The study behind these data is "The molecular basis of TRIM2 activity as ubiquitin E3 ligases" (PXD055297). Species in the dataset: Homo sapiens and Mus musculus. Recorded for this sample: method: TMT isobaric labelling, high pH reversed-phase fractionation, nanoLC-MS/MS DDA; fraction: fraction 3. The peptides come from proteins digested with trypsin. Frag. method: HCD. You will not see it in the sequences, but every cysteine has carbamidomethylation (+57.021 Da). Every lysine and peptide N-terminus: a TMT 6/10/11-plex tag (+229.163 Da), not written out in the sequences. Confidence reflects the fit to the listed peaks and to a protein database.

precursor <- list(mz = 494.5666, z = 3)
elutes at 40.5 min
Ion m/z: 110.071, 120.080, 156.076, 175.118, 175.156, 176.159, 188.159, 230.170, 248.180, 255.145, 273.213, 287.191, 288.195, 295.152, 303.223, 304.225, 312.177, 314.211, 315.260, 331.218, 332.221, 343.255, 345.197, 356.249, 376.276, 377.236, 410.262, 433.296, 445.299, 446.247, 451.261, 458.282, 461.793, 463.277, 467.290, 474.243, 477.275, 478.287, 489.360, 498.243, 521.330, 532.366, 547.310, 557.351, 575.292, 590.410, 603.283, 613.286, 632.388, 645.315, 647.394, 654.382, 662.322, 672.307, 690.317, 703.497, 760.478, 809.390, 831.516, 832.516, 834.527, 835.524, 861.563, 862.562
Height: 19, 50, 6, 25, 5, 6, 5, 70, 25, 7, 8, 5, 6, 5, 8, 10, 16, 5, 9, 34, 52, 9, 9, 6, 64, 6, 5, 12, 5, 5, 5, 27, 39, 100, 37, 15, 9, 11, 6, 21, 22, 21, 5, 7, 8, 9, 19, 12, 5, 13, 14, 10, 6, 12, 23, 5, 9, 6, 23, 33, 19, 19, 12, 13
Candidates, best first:
1) DEESFFGEHR [very strong]
Modifications: only the fixed ones; Molecular formula: C62[13C]4H93N16[15N]O22; Precursor mass error: -0.4 ppm; Bond coverage: 8 of 9; Measured neutral mass: 1480.678 Da; Stretches of unproven order: G7-E8
Ions assigned:
m/z 230.17: tag ion
m/z 120.08: imm F
m/z 175.12: y1+
m/z 690.32: b4+
m/z 498.24: y4+
m/z 110.07: imm H
m/z 603.28: b3+
m/z 312.18: y2+
m/z 474.24: b2+
m/z 645.32: y5+
m/z 672.31: b4-H2O+
m/z 345.20: b1+
m/z 575.29: a3+
m/z 662.32: a4+
m/z 446.25: a2+
m/z 295.15: y2-NH3+